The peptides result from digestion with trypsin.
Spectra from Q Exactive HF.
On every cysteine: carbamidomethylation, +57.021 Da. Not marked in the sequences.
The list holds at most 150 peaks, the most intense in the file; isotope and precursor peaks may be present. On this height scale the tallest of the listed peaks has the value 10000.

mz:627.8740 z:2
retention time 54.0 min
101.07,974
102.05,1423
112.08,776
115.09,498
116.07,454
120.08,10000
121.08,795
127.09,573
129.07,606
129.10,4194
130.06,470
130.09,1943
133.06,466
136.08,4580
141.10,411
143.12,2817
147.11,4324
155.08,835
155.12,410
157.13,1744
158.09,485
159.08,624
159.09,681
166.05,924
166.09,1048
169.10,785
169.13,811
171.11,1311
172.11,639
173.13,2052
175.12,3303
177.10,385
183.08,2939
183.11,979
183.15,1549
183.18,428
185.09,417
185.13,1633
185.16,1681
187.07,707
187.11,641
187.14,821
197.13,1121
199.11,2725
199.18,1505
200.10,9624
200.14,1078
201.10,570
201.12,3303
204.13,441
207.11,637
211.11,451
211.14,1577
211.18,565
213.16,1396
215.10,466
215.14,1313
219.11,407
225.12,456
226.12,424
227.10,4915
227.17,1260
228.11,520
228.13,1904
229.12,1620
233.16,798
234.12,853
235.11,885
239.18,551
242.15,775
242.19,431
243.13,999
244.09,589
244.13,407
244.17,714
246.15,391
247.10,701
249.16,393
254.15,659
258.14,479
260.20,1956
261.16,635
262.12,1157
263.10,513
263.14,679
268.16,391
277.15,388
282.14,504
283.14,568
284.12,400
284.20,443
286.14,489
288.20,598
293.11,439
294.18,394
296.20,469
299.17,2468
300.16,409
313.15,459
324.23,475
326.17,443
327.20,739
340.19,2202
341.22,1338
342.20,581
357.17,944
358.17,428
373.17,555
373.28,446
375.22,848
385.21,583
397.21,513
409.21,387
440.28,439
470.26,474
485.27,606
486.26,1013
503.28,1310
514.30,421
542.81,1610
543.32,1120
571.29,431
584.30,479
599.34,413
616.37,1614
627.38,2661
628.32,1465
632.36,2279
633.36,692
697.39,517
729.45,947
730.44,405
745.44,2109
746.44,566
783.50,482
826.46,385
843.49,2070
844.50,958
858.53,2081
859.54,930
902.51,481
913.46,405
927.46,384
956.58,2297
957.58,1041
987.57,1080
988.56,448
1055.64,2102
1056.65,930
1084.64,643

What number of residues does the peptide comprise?
Its length is 11 residues.

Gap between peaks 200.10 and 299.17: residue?
With a residue mass of 99.07, valine (V) matches the gap of 99.07.

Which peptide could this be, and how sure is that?
AQVLNLLQDLK (high)

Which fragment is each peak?
101.07,Imm-Q
129.10,y1-18
130.09,y1-17
147.11,y1
172.11,a2
183.08,b2-17
200.10,b2
201.10,b2+i
242.19,y2-18
260.20,y2
282.14,b3-17
299.17,b3
327.20,internal VLN
341.22,internal QVL
375.22,y3
470.26,internal LLQD
485.27,y4-18
486.26,y4-17
503.28,y4
599.34,y5-17
616.37,y5
729.45,y6
826.46,y7-17
843.49,y7
844.50,y7+i
956.58,y8
957.58,y8+i
1055.64,y9
1056.65,y9+i

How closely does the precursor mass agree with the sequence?
Calculation gives m/z 627.8744, hence an error of -0.7 ppm.

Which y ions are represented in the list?
y1, y2, y3, y4, y5, y6, y7, y8 and y9.